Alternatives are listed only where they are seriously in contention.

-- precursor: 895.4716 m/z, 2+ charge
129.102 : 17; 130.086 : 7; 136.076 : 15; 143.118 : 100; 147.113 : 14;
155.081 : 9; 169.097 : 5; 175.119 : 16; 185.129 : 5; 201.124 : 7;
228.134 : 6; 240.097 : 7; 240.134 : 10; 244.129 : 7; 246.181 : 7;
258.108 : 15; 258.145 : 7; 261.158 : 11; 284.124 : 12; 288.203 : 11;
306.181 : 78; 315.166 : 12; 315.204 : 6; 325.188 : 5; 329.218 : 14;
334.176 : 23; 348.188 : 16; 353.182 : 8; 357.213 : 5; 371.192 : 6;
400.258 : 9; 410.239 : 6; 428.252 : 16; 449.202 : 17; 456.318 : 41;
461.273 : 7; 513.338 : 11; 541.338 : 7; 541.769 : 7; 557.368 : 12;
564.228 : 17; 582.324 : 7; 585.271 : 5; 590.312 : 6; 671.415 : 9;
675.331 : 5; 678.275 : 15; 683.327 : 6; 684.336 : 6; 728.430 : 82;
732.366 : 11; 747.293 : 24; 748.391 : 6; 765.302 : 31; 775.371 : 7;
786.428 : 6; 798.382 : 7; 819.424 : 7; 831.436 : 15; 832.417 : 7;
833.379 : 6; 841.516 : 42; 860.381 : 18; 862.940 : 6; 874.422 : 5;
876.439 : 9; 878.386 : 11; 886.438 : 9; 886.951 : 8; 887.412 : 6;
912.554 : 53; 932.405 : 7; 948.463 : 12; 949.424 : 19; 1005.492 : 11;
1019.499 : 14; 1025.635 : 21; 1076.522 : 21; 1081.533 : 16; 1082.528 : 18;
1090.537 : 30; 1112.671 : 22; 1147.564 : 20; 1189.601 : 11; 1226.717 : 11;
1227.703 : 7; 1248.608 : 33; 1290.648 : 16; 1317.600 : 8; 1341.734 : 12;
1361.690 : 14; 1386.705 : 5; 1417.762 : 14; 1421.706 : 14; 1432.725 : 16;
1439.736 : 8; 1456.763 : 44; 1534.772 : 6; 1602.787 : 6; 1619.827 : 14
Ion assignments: y1 +K 147.113, y2 +V 246.181, y4 +PL 456.318, y5 +T 557.368, y6 +N 671.415, y7 +G 728.430, y8 +I 841.516, y9 +A 912.554, y10 +L 1025.635, y11 +S 1112.671, y12 +N 1226.717, y13 +D 1341.734, y14 +D 1456.763, y15 +Y 1619.827, b2 +(+57.02)-IY 334.176, b3 +D 449.202, b4 +D 564.228, b5 +N 678.275, b6 +S 765.302, b7 +L 878.386, b8 +A 949.424, y1-H2O 129.102, y1-NH3 130.086, y14-NH3 1439.736, y15-NH3 1602.787, b6-H2O 747.293, b7-H2O 860.381, b8-NH3 932.405, b12-NH3 1317.600, a1 143.118, a2 306.181, precursor-NH3++ 886.951, internal-LA 185.129, internal-SL 201.124, internal-NSL 315.166, imm Y 136.076
Candidates, best first:
  (+57.02)-IYDDNSLAIGNTPLVK [0.65]
Measured neutral mass: 1788.929 Da

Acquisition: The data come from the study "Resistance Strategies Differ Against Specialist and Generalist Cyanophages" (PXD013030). Sample conditions: organism: Synechococcus; treatment: cyanophage infection. Enzymatic digestion was performed using trypsin. For these measurements the instrument was Q Exactive and fragmentation was done by HCD.